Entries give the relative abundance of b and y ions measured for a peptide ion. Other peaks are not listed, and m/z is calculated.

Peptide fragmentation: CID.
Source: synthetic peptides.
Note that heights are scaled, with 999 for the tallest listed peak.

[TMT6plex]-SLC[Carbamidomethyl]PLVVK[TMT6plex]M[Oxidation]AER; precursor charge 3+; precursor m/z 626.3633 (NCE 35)
175.119 / 18 = y_1
304.162 / 18 = y_2
317.202 / 127 = b_1
375.199 / 73 = y_3
430.286 / 127 = b_2
440.250 / 36 = y_5^2
489.784 / 73 = y_6^2
522.234 / 73 = y_4
539.318 / 164 = y_7^2
590.317 / 999 = b_3
644.386 / 164 = y_9^2
678.428 / 872 = b_8^2
687.370 / 36 = b_4
724.402 / 182 = y_10^2
751.946 / 127 = b_9^2
780.944 / 91 = y_11^2
787.464 / 236 = b_10^2
800.454 / 327 = b_5
851.985 / 999 = b_11^2
879.492 / 54 = y_5
899.522 / 127 = b_6
978.560 / 54 = y_6
998.591 / 73 = b_7
1077.629 / 36 = y_7
1287.766 / 18 = y_9

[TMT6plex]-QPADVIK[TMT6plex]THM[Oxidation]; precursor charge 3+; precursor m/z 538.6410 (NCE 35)
166.053 / 80 = y_1
303.112 / 140 = y_2
358.229 / 160 = b_1
381.212 / 90 = y_4^2
404.160 / 260 = y_3
437.755 / 100 = y_5^2
455.282 / 130 = b_2
487.289 / 769 = y_6^2
526.319 / 90 = b_3
580.321 / 20 = y_8^2
605.882 / 799 = b_7^2
628.847 / 100 = y_9^2
641.346 / 699 = b_4
656.405 / 999 = b_8^2
724.935 / 360 = b_9^2
740.414 / 210 = b_5
761.418 / 110 = y_4
853.498 / 80 = b_6
874.502 / 10 = y_5

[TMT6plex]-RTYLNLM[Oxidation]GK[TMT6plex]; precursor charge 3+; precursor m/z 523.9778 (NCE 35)
376.276 / 154 = y_1
433.297 / 999 = y_2
460.775 / 307 = y_6^2
487.319 / 154 = b_2
495.800 / 384 = b_6^2
569.318 / 384 = b_7^2
580.333 / 230 = y_3
693.417 / 154 = y_4
877.509 / 154 = b_5

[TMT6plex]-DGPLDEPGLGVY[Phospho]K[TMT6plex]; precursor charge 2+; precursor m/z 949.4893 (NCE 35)
345.197 / 140 = b_1
376.276 / 220 = y_1
402.219 / 40 = b_2
473.254 / 60 = y_6^2
499.271 / 30 = b_3
521.780 / 20 = y_7^2
586.302 / 10 = y_8^2
612.355 / 70 = b_4
619.305 / 130 = y_2
643.815 / 20 = y_9^2
700.357 / 20 = y_10^2
718.374 / 60 = y_3
727.382 / 999 = b_5
775.395 / 230 = y_4
777.394 / 50 = y_12^2
856.425 / 490 = b_6
888.479 / 170 = y_5
1010.499 / 40 = b_8
1042.554 / 470 = y_7
1123.583 / 140 = b_9
1171.596 / 90 = y_8
1180.605 / 50 = b_10
1279.673 / 60 = b_11
1286.623 / 70 = y_9
1399.707 / 20 = y_10
1496.760 / 50 = y_11
1522.703 / 60 = b_12
1553.781 / 160 = y_12

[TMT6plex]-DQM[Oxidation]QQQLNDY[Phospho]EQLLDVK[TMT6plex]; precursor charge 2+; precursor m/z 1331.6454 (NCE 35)
376.276 / 130 = y_1
473.256 / 140 = b_2
475.344 / 999 = y_2
590.371 / 340 = y_3
620.291 / 90 = b_3
658.839 / 30 = y_8^2
703.455 / 350 = y_4
716.352 / 20 = y_9^2
748.350 / 80 = b_4
773.374 / 20 = y_10^2
816.539 / 200 = y_5
829.916 / 40 = y_11^2
876.408 / 240 = b_5
944.598 / 210 = y_6
957.974 / 60 = y_13^2
1004.467 / 350 = b_6
1022.003 / 50 = y_14^2
1073.640 / 190 = y_7
1095.521 / 80 = y_15^2
1117.551 / 300 = b_7
1159.551 / 110 = y_16^2
1231.594 / 300 = b_8
1316.670 / 330 = y_8
1346.621 / 390 = b_9
1431.697 / 230 = y_9
1545.740 / 290 = y_10
1589.651 / 80 = b_10
1658.824 / 200 = y_11
1718.693 / 140 = b_11
1786.883 / 20 = y_12
1846.752 / 90 = b_12
1914.941 / 20 = y_13
1959.836 / 140 = b_13

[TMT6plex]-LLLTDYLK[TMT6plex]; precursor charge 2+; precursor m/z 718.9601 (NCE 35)
343.254 / 310 = b_1
376.276 / 280 = y_1
456.338 / 400 = b_2
489.360 / 170 = y_2
569.422 / 360 = b_3
652.423 / 999 = y_3
670.470 / 150 = b_4
767.450 / 250 = y_4
785.497 / 899 = b_5
868.498 / 430 = y_5
948.560 / 140 = b_6
981.582 / 350 = y_6
1061.644 / 150 = b_7
1094.666 / 360 = y_7

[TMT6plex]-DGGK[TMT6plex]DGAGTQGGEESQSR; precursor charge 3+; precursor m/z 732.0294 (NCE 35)
262.151 / 10 = y_2
345.197 / 260 = b_1
408.753 / 10 = b_4^2
459.240 / 20 = b_3
466.266 / 939 = b_5^2
477.242 / 170 = y_4
494.777 / 10 = b_6^2
530.295 / 80 = b_7^2
558.806 / 80 = b_8^2
568.252 / 20 = y_11^2
606.284 / 110 = y_5
609.330 / 20 = b_9^2
632.282 / 10 = y_13^2
673.359 / 160 = b_10^2
701.870 / 220 = b_11^2
792.348 / 40 = y_7
794.902 / 140 = b_13^2
816.498 / 30 = b_4
849.370 / 100 = y_8
859.423 / 250 = b_14^2
868.424 / 10 = y_15^2
896.935 / 20 = y_16^2
902.939 / 80 = b_15^2
925.445 / 999 = y_17^2
931.525 / 40 = b_5
966.969 / 40 = b_16^2
977.428 / 70 = y_9
988.546 / 20 = b_6
1010.485 / 190 = b_17^2
1078.476 / 50 = y_10
1116.605 / 20 = b_8
1135.497 / 30 = y_11
1263.556 / 340 = y_13

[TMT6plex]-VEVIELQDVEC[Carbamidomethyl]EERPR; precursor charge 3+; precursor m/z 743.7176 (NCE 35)
214.640 / 38 = y_3^2
272.172 / 173 = y_2
329.239 / 192 = b_1
343.683 / 173 = y_5^2
428.273 / 480 = y_3
458.281 / 269 = b_2
488.219 / 77 = y_7^2
537.753 / 999 = y_8^2
557.315 / 480 = y_4
595.267 / 192 = y_9^2
659.296 / 115 = y_10^2
670.434 / 634 = b_4
686.358 / 230 = y_5
715.838 / 980 = y_11^2
780.360 / 96 = y_12^2
799.476 / 999 = b_5
836.902 / 192 = y_13^2
846.389 / 327 = y_6
886.436 / 327 = y_14^2
912.560 / 327 = b_6
950.957 / 307 = y_15^2
975.431 / 77 = y_7
979.491 / 519 = b_14^2
1028.017 / 307 = b_15^2
1040.619 / 135 = b_7
1074.500 / 96 = y_8
1155.646 / 519 = b_8
1189.527 / 38 = y_9
1254.714 / 58 = b_9
1383.757 / 96 = b_10
1672.830 / 58 = b_12
1801.873 / 77 = b_13

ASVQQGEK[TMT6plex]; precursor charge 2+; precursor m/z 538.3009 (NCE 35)
258.145 / 50 = b_3
345.703 / 20 = y_4^2
376.276 / 539 = y_1
386.203 / 170 = b_4
409.732 / 490 = y_5^2
459.266 / 420 = y_6^2
502.782 / 80 = y_7^2
505.318 / 400 = y_2
514.262 / 350 = b_5
562.340 / 999 = y_3
571.283 / 70 = b_6
690.398 / 659 = y_4
700.326 / 180 = b_7
818.457 / 120 = y_5
917.525 / 10 = y_6

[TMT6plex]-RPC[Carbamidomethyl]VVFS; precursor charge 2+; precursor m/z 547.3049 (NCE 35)
253.118 / 100 = y_2
371.715 / 160 = b_4^2
386.271 / 80 = b_1
421.249 / 769 = b_5^2
483.324 / 30 = b_2
494.784 / 999 = b_6^2
643.355 / 30 = b_3
708.339 / 30 = y_6
742.423 / 90 = b_4
841.492 / 300 = b_5
988.560 / 20 = b_6

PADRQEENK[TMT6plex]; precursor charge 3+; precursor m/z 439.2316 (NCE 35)
169.097 / 90 = b_2
220.616 / 20 = b_4^2
245.663 / 20 = y_2^2
284.124 / 100 = b_3
284.646 / 40 = b_5^2
349.167 / 150 = b_6^2
376.276 / 280 = y_1
413.688 / 500 = b_7^2
470.710 / 290 = b_8^2
490.319 / 430 = y_2
516.785 / 200 = y_6^2
568.284 / 100 = b_5
574.299 / 999 = y_7^2
609.817 / 979 = y_8^2
619.361 / 150 = y_3
697.326 / 50 = b_6
748.404 / 20 = y_4
826.369 / 50 = b_7

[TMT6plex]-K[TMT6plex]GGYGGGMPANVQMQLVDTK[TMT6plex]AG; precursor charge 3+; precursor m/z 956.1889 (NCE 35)
432.771 / 10 = b_4^2
461.282 / 20 = b_5^2
466.784 / 20 = y_7^2
489.792 / 40 = b_6^2
504.334 / 100 = y_3
518.303 / 100 = b_7^2
583.823 / 310 = b_8^2
587.428 / 90 = b_1
596.334 / 20 = y_9^2
605.382 / 330 = y_4
632.350 / 30 = b_9^2
644.450 / 30 = b_2
660.363 / 30 = y_10^2
667.868 / 130 = b_10^2
701.471 / 50 = b_3
709.897 / 20 = y_11^2
720.409 / 430 = y_5
724.890 / 739 = b_11^2
766.919 / 20 = y_12^2
774.424 / 799 = b_12^2
802.437 / 40 = y_13^2
819.477 / 529 = y_6
838.453 / 999 = b_13^2
850.964 / 200 = y_14^2
864.534 / 70 = b_4
903.973 / 470 = b_14^2
916.484 / 60 = y_15^2
921.556 / 100 = b_5
932.561 / 390 = y_7
944.995 / 60 = y_16^2
968.003 / 559 = b_15^2
973.505 / 10 = y_17^2
978.577 / 40 = b_6
1002.016 / 20 = y_18^2
1024.545 / 729 = b_16^2
1035.599 / 70 = b_7
1060.620 / 250 = y_8
1074.079 / 480 = b_17^2
1131.592 / 440 = b_18^2
1140.569 / 20 = y_21^2
1166.639 / 480 = b_8
1182.116 / 50 = b_19^2
1191.661 / 300 = y_9
1263.692 / 10 = b_9
1319.719 / 240 = y_10
1334.729 / 70 = b_10
1418.787 / 60 = y_11
1448.772 / 60 = b_11
1532.830 / 30 = y_12
1547.840 / 70 = b_12
1675.899 / 30 = b_13
1700.920 / 50 = y_14
1806.940 / 10 = b_14